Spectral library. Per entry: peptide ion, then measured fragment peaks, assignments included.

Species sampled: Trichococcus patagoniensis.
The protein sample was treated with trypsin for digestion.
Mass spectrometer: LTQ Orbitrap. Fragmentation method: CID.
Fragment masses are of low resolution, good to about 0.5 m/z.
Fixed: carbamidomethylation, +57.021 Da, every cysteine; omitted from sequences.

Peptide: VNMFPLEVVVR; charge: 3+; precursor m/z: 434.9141
175.02 | 4 <y1>
198.57 | 5
213.05 | 6
218.18 | 27
236.71 | 12 <y4^2>
272.16 | 11
274.32 | 22
301.19 | 9 <y5^2>
321.11 | 5
322.68 | 31
324.85 | 10
337.25 | 6
340.25 | 7
344.37 | 5
351.15 | 22
372.20 | 5
373.32 | 37 <y3>
388.35 | 7
397.53 | 8
398.56 | 19
406.47 | 10 <y7^2>
415.99 | 100 <b7^2>
417.13 | 35
457.85 | 7
465.44 | 22 <b8^2>
466.71 | 5
472.26 | 29 <y4>
486.17 | 10
487.16 | 4
491.85 | 24
515.04 | 13 <b9^2>
545.08 | 5 <y9^2>
556.01 | 5
589.08 | 30 <b5>
601.30 | 35 <y5>
702.17 | 21 <b6>
703.15 | 20
704.03 | 11
816.40 | 6
831.13 | 45 <b7>
Est. probability: 99%

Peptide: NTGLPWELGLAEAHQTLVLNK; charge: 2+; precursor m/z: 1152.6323
878.08 | 7
892.40 | 6
893.43 | 10 <b8-H2O>
894.25 | 13 <b8-NH3>
895.53 | 6
951.39 | 17 <b9-NH3>
952.48 | 24 <y8>
960.13 | 100 <y17^2>
966.17 | 7
1016.27 | 6 <y18^2>
1017.11 | 7
1022.51 | 6 <b19^2>
1023.35 | 8 <y9>
1044.98 | 14 <y19^2>
1064.12 | 10
1079.86 | 7
1121.85 | 6
1134.87 | 31
1135.97 | 19
1223.41 | 24 <y11>
1224.42 | 9 <y11 isotope>
1247.77 | 7
1335.47 | 6 <b13-NH3>
1336.52 | 15 <y12>
1393.61 | 32 <y13>
1394.69 | 8 <y13 isotope>
1489.53 | 6 <b14>
1506.48 | 21 <y14>
1507.64 | 10 <y14 isotope>
1546.81 | 6
1617.97 | 13
1635.61 | 6 <y15>
1719.02 | 6
1772.69 | 6
1831.79 | 7 <b17>
1901.48 | 7
1918.62 | 31 <y17>
1919.82 | 46
1931.04 | 16
1931.94 | 10
Est. probability: 99%

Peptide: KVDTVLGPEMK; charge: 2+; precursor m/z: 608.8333
175.14 | 9
201.38 | 8
278.05 | 20 <y2>
315.91 | 8
343.15 | 10 <b3>
414.47 | 9
444.38 | 12 <b4>
477.73 | 6
494.03 | 11
503.87 | 11
505.57 | 7
518.46 | 12
525.21 | 9 <b5-H2O>
543.17 | 26 <b5>
544.37 | 7
545.39 | 11
561.22 | 17 <y5>
573.24 | 9
579.55 | 11
582.01 | 7
590.28 | 14
591.21 | 31
599.69 | 75 <precursor-H2O^2>
600.57 | 18
631.84 | 11
655.54 | 12
656.30 | 20 <b6>
657.79 | 18
674.17 | 55 <y6>
674.77 | 14
713.53 | 21 <b7>
773.81 | 9
874.42 | 49 <y8>
939.47 | 59 <b9>
989.26 | 100 <y9>
1040.97 | 6
1053.23 | 6 <b10-NH3>
1070.43 | 16 <b10>
1087.25 | 7
1088.42 | 66 <y10>
Est. probability: 99%

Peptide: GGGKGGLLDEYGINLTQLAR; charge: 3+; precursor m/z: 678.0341
442.13 | 9
487.15 | 8 <y4>
531.08 | 9
588.40 | 30 <y5>
594.99 | 10
602.67 | 8
608.95 | 31 <b13^2>
609.84 | 10
631.42 | 12
639.98 | 9
657.84 | 8
662.00 | 20
666.13 | 39 <b14^2>
666.88 | 17
669.12 | 10
701.29 | 12 <y6>
714.43 | 15
722.72 | 30
723.45 | 9
741.91 | 9
745.77 | 9
750.07 | 9
755.01 | 9
764.54 | 10
773.15 | 21
780.08 | 14
815.41 | 21 <y7>
828.21 | 18
829.20 | 15
832.52 | 8
837.12 | 36 <b17^2>
850.22 | 10
869.68 | 9
884.14 | 8
885.26 | 18
893.76 | 58 <b18^2>
894.51 | 20
920.67 | 24
929.24 | 100 <b19^2>
929.92 | 18
Est. probability: 99%

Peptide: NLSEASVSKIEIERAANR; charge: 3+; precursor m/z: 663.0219
199.92 | 3
227.76 | 2
415.17 | 1
515.31 | 1
550.25 | 1
581.65 | 3
585.63 | 1
587.50 | 15 <y5 or y16^3>
588.66 | 2
614.05 | 1
619.29 | 2
625.18 | 9 <y17^3>
628.64 | 5
634.33 | 1
637.60 | 2
643.74 | 4 <y11^2>
644.42 | 2
645.49 | 2
651.40 | 12
652.20 | 2
693.47 | 3 <y12^2>
694.48 | 3
737.04 | 14 <y13^2>
738.12 | 1
772.61 | 18 <y14^2>
773.53 | 3
828.03 | 2
836.58 | 1
837.32 | 22 <y15^2>
862.49 | 1
863.40 | 2
868.63 | 1
871.62 | 5 <y16-H2O^2>
872.60 | 2
879.98 | 1
880.64 | 100 <y16^2>
900.95 | 2
907.95 | 1
936.61 | 1
942.15 | 6
Est. probability: 99%

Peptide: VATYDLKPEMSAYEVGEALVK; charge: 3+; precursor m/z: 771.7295
246.06 | 13 <y2>
430.20 | 18 <y4>
504.24 | 14 <y9^2>
616.27 | 75 <y6>
635.91 | 14
644.60 | 38
645.22 | 22
662.99 | 18
692.16 | 14
709.36 | 27
727.01 | 45
728.66 | 13
735.56 | 29 <b13^2>
740.64 | 13
754.09 | 17
791.47 | 30 <b7 or b14-NH3^2>
799.99 | 38 <b14^2>
835.41 | 14
840.54 | 27 <b15-H2O^2>
844.76 | 19
849.51 | 100 <b15^2>
880.41 | 15
889.08 | 22
897.01 | 17
932.43 | 15
940.70 | 36
978.17 | 62 <b18^2>
984.73 | 13
1007.21 | 26
1007.82 | 26
1025.38 | 25 <b19-H2O^2>
1034.37 | 50 <b19^2>
1035.05 | 26
1072.22 | 32 <y19^2>
1075.09 | 46 <b20-H2O^2>
1083.77 | 36 <b20^2>
1084.65 | 52
1172.45 | 15
1307.30 | 14
1470.61 | 14
Est. probability: 99%